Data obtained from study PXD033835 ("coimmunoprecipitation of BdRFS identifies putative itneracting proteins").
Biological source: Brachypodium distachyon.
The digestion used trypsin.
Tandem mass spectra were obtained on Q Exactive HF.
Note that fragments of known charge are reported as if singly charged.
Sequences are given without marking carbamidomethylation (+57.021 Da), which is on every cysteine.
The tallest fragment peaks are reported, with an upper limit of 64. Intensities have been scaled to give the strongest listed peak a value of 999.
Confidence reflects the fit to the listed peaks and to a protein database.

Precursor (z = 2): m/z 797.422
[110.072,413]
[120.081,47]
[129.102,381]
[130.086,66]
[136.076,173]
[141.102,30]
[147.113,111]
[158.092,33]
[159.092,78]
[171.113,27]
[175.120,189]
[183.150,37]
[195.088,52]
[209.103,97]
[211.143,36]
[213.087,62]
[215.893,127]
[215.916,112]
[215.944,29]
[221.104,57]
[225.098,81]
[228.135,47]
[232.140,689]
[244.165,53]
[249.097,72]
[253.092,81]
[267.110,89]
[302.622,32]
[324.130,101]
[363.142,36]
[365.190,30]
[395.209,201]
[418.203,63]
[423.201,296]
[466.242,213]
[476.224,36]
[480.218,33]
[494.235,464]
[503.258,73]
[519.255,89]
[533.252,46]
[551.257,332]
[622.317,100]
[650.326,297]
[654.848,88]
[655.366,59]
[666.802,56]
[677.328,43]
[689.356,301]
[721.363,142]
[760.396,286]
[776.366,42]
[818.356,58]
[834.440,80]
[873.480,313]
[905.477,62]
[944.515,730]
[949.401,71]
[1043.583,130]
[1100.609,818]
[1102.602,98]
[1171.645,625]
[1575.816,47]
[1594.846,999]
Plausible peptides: {"VADHAGVALAGLTADGR": "99%"}
Modified residues: none
Elemental formula: C67H112N22O23
Calculated mass: 1592.8271 Da
Explained intensity: 67%
From protein: Proteasome subunit alpha type (LOC100843181, I1HWX2)
Residues: 66-82
Taxon: Brachypodium distachyon
Order taken from the database: V1-A2, G11-L12, A14-D15
What each peak is:
mz,ion
110.07,Imm-H
158.09,y1-NH3
171.11,b2
175.12,y1
209.10,int HA
225.10,int DH-CO
228.14,int AGV
232.14,y2
253.09,int DH
324.13,int ADH
418.20,y4
423.20,b4
466.24,a5
476.22,b5-H2O
494.24,b5
519.26,y5
533.25,b6-H2O
551.26,b6
650.33,b7
654.85,y14²⁺
689.36,y7
721.36,b8
760.40,y8
834.44,b9
873.48,y9
905.48,b10
944.52,y10
1043.58,y11
1100.61,y12
1171.65,y13